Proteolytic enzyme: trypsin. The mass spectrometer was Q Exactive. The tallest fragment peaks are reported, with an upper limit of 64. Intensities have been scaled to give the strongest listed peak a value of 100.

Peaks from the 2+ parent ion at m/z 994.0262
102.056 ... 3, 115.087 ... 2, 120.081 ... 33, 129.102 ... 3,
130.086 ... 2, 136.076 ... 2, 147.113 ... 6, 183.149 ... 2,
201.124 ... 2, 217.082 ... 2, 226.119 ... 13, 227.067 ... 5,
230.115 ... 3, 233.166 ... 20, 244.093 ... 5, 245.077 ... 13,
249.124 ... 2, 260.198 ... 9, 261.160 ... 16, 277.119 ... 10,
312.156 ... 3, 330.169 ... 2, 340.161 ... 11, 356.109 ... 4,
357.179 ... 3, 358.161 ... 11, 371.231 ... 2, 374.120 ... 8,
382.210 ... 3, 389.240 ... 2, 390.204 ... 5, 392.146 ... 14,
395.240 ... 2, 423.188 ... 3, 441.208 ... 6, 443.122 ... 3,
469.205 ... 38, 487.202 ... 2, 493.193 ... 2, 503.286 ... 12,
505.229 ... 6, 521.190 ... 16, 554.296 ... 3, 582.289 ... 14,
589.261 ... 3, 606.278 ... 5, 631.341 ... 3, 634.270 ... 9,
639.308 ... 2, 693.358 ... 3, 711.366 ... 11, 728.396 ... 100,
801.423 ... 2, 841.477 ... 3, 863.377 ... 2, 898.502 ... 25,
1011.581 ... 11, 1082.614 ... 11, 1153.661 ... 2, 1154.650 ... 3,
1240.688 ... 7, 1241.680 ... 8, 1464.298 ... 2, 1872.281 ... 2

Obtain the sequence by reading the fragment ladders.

With a charge of 2+, the precursor at m/z 994.0262 amounts to 1986.038 Da as a neutral molecule.

Here is the y series, read from the C-terminus and starting from water plus a proton (19.018):
y1 147.113: +128.095 = K
y2 260.198: +113.085 = L/I
y3 389.240: +129.042 = E
y4 503.286: +114.046 = N
y5 631.341: +128.055 = Q
y6 728.396: +97.055 = P
y7 841.477: +113.081 = L/I
y8 898.502: +57.025 = G
y9 1011.581: +113.079 = L/I
y10 1082.614: +71.033 = A
y11 1153.661: +71.047 = A
y12 1240.688: +87.027 = S
How far from the last y ion to MH+? 746.36 = a gap (residues unknown)

b series, reading in from the N-terminus, initial value a proton (1.007):
b2 261.160: +260.153 = possibly F + L/I (order not shown)
b3 390.204: +129.044 = E
b4 505.229: +115.025 = D
b5 634.270: +129.041 = E

Given the precursor mass, the b ion at 634.270 and the y ion at 1240.688 break bonds that are 113.09 apart: L/I

Result: <260.153>EDELSAALGLPQNELK, incomplete where a mass is shown. L is written for L/I.

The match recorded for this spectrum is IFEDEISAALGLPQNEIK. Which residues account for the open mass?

260.153 Da is IF, whose residues add up to 260.152.
Calculated mass 1986.031 Da; observed 1986.038 Da.

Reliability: almost certain, 99%
Peak annotations:
ion	m/z
y6	728.396
PQNE internal	469.205
immonium F	120.081
y8	898.502
a2	233.166
b2	261.160
FEDE internal	521.190
FED internal	392.146
PQNEI internal	582.289
ED internal	245.077
PQ internal	226.119
y4	503.286
PQN internal	340.161
y6-NH3	711.366
y9	1011.581
y10	1082.614
DEI internal	358.161
FE internal	277.119
b5	634.270
y2	260.198
EDE internal	374.120
y12 isotope	1241.680
y12	1240.688
y1	147.113
b4	505.229
NE internal	244.093
b3	390.204
ED-H2O internal	227.067
a5	606.278
EDE-H2O internal	356.109
y1-H2O	129.102
y7	841.477
y5	631.341
NEI internal	357.179
SAA internal	230.115
immonium E	102.056
y11	1153.661
ED-CO internal	217.082
EDEI internal	487.202
IS internal	201.124
FE-CO internal	249.124
y3-H2O	371.231
y1-NH3	130.086
y3	389.240